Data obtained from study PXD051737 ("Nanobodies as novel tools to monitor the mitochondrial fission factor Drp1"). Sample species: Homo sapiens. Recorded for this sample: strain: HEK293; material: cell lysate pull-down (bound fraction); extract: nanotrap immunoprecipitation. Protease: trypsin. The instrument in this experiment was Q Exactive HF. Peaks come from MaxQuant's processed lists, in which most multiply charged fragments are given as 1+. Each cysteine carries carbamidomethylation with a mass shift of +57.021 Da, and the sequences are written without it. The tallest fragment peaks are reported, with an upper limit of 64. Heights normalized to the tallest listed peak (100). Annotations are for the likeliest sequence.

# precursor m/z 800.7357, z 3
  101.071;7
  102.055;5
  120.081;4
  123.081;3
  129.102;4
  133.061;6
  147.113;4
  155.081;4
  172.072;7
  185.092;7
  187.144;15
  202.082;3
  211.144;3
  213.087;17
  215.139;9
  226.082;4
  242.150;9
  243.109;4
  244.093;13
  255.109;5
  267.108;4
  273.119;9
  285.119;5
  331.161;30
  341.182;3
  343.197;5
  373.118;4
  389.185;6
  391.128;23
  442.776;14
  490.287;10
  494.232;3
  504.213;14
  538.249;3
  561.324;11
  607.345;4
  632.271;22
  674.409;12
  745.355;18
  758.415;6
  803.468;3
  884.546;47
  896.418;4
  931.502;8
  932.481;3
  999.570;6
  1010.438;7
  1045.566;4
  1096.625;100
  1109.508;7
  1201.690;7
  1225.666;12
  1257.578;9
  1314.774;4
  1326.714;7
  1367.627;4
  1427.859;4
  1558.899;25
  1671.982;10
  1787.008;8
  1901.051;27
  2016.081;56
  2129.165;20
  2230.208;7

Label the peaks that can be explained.
147.11 -> y1, 490.29 -> y4, 561.32 -> y5, 674.41 -> y6, 884.55 -> y8, 442.78 -> y8 2+, 999.57 -> y9, 1096.63 -> y10, 1225.67 -> y11, 1326.71 -> y12, 244.09 -> b2, 391.13 -> b3, 504.21 -> b4, 632.27 -> b5, 745.36 -> b6, 129.10 -> y1-H2O, 226.08 -> b2-H2O, 373.12 -> b3-H2O, 185.09 -> internal PD-CO, 187.14 -> internal TL-CO, 202.08 -> internal NS, 211.14 -> internal PL, 213.09 -> internal PD, 215.14 -> internal TL, 242.15 -> internal LQ, 243.11 -> internal QN, 389.19 -> internal QM(ox)L, 607.35 -> internal PDPLLA, 101.07 -> Q immonium, 102.06 -> E immonium

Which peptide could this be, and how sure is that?
DQM(ox)LQIQNSTEPDPLLATLEK
Reliability: 0.99

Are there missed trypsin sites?
No, none.